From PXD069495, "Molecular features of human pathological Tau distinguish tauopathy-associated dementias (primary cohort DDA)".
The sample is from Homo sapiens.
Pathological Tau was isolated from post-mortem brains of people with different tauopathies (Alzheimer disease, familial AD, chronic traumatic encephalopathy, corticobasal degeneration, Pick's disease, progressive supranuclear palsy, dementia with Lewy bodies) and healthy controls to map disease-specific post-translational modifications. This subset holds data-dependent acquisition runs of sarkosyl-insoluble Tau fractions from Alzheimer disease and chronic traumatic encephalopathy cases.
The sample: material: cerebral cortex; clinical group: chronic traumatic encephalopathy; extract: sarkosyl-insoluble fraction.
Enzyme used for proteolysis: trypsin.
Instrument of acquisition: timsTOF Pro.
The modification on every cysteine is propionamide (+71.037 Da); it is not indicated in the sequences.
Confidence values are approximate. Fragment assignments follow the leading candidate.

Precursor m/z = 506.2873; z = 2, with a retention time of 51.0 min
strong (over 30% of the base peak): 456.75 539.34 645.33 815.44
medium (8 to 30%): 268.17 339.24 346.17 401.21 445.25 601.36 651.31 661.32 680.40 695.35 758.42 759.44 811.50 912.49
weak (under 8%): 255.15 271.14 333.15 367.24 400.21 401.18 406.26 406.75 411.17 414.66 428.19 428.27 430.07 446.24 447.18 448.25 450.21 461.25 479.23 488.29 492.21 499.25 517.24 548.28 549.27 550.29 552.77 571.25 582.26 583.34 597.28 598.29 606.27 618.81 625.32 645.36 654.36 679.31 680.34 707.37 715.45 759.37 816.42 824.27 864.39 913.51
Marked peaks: 268.17: internal PGL | 339.24: a4 | 367.24: b4 | 428.19: internal PSGW | 456.75: y9++ | 461.25: y4 | 548.28: y5 | 645.33: y6 | 758.42: y7 | 815.44: y8 | 912.49: y9
Interpretation: VPGLPSGWAK
Estimated probability: 99%
Other candidates: none
Mods: none; Molecular formula: C48H74N12O12; Calculated mass: 1010.5549 Da; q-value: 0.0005; Protein match: Ubiquitin carboxyl-terminal hydrolase 8 (USP8, P40818); Position in protein: 648-657; Taxon: Homo sapiens; Stretches of unproven order: G7-K10